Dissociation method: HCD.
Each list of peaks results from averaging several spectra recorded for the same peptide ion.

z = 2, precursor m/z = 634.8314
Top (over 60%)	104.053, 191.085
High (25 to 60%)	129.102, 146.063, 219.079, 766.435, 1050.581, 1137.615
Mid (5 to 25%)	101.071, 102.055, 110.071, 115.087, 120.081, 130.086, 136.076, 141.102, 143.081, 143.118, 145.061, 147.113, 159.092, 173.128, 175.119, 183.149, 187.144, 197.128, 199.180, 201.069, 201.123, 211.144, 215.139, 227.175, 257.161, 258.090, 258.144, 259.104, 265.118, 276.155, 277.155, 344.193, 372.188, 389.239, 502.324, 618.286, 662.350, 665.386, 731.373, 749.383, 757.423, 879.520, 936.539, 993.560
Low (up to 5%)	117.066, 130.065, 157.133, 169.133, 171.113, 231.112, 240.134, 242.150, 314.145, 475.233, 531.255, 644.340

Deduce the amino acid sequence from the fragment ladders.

The precursor ion (m/z 634.8314, charge 2+) has a neutral mass of 1267.648 Da.

y ladder from the C-terminus, baseline water + proton = 19.018:
y1 147.113: +128.095 = K
y2 276.155: +129.042 = E
y3 389.239: +113.084 = L/I
y4 502.324: +113.085 = L/I
y5 665.386: +163.062 = Y
y6 766.435: +101.049 = T
y7 879.520: +113.085 = L/I
y8 936.539: +57.019 = G
y9 993.560: +57.021 = G
y10 1050.581: +57.021 = G
y11 1137.615: +87.034 = S
Taking the last y ion from MH+ leaves 131.04 = M

Assigned peptide MSGGGITYLLEK, theoretical mass 1267.648 Da. The steps do not tell L from I, so the letters chosen there are not shown by the ladders.

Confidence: 0.99
Explained peaks:
m/z 102.055: imm. E
m/z 104.053: imm. M
m/z 117.066: internal SG-CO
m/z 129.102: y1-H2O
m/z 130.086: y1-NH3
m/z 136.076: imm. Y
m/z 143.118: internal GI-CO
m/z 145.061: internal SG
m/z 147.113: y1
m/z 171.113: internal GI
m/z 187.144: internal IT-CO
m/z 191.085: a2
m/z 197.128: internal IT-H2O
m/z 199.180: internal LL-CO
m/z 201.069: b2-H2O
m/z 215.139: internal IT
m/z 219.079: b2
m/z 227.175: internal LL
m/z 258.090: b3-H2O
m/z 258.144: y2-H2O
m/z 259.104: internal SGGG
m/z 265.118: internal TY
m/z 276.155: y2
m/z 277.155: internal YL
m/z 389.239: y3
m/z 502.324: y4
m/z 665.386: y5
m/z 766.435: y6
m/z 879.520: y7
m/z 936.539: y8
m/z 993.560: y9
m/z 1050.581: y10
m/z 1137.615: y11